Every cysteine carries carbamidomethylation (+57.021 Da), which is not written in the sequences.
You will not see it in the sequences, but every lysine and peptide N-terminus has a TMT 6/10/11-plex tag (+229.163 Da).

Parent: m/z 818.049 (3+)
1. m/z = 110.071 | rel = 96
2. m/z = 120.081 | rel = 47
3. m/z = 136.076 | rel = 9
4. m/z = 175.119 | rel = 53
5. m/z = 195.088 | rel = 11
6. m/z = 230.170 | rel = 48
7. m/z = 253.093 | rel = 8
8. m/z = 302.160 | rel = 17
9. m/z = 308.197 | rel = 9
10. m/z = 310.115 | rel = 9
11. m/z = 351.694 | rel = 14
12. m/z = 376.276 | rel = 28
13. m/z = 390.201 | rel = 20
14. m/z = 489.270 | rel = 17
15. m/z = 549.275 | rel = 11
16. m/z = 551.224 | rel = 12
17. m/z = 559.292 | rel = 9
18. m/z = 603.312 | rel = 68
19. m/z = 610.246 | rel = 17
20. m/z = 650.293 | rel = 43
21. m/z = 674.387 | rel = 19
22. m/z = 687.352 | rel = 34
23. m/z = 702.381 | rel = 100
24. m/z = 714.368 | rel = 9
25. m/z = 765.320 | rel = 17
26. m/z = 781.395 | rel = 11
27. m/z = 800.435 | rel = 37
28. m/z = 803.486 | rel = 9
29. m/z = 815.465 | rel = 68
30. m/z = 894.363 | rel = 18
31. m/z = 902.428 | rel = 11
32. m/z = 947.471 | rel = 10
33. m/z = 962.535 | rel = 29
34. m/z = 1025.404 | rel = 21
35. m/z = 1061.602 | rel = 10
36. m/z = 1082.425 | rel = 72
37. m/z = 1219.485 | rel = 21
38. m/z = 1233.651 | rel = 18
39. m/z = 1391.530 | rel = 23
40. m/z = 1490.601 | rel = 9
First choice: CVNVIFVGDHGMEDVTCDR (secure, 99%)
Modified residues: only the fixed ones
Chemical formula: C99[13C]4H163N28[15N]O34S3
Matched intensity: 81%
Backbone bonds with an ion: 15 of 18
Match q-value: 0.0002
Source protein: Autotaxin (Enpp2, Q64610)
Residues: 350-368
Order not shown by the fragments: G8-D9, T16-D18
Peak assignments:
- 175.119: y1 +R
- 551.224: y4 +TCD
- 650.293: y5 +V
- 765.320: y6 +D
- 894.363: y7 +E
- 1025.404: y8 +M
- 1082.425: y9 +G
- 1219.485: y10 +H
- 610.246: y10 2+
- 1391.530: y12 +GD
- 1490.601: y13 +V
- 390.201: b1 +C
- 489.270: b2 +V
- 603.312: b3 +N
- 702.381: b4 +V
- 815.465: b5 +I
- 962.535: b6 +F
- 1061.602: b7 +V
- 1233.651: b9 +GD
- 714.368: b11 2+ +HG
- 674.387: a4
- 195.088: internal-HG
- 253.093: internal-DH
- 310.115: internal-GDH
- 110.071: immonium H
- 120.081: immonium F
- 230.170: cleaved tag

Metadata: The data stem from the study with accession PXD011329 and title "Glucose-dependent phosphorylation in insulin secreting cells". In terms of species, the sample is from Rattus norvegicus. Sample conditions: strain: INS-1E; material: cell lysate; medium: Krebs-Ringer bicarbonate HEPES buffer; extract: TiO2 phosphopeptide-enriched; multiplexed conditions: high glucose 16.7 mM and low glucose 2.5 mM at 5, 30 and 60 min. The protease used was trypsin. What were the spectra measured on? LTQ Orbitrap Elite.